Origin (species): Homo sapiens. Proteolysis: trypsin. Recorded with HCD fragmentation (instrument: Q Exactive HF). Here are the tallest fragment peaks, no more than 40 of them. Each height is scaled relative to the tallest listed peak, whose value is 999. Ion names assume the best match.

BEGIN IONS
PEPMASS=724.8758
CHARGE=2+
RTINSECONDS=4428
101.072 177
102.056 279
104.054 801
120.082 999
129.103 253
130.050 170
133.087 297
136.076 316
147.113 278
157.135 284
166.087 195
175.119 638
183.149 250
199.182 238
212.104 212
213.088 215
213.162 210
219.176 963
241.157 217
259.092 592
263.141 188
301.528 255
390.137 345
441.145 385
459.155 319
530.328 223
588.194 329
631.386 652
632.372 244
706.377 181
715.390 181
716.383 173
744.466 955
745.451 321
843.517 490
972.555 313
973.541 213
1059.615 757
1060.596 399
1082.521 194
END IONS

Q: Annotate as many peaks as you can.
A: 175.12 -> y1 +R | 530.33 -> y4 +EIL | 631.39 -> y5 +T | 744.47 -> y6 +L | 843.52 -> y7 +V | 972.56 -> y8 +E | 1059.62 -> y9 +S | 130.05 -> b1 +[Formyl]-T | 259.09 -> b2 +E | 390.14 -> b3 +M | 459.16 -> b4-H2O | 588.19 -> b5-H2O | 102.06 -> a1 | 213.16 -> int VL | 104.05 -> immonium M

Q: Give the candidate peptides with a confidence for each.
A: [Formyl]-TEMSEVLTEILR (confidence 0.85); else none of these (confidence 0.15)

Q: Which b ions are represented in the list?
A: b1, b2 and b3.

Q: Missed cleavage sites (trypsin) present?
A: Zero missed sites.

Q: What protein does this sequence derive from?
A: Mitochondrial import inner membrane translocase subunit TIM44 (TIMM44, O43615), residues 294 to 305.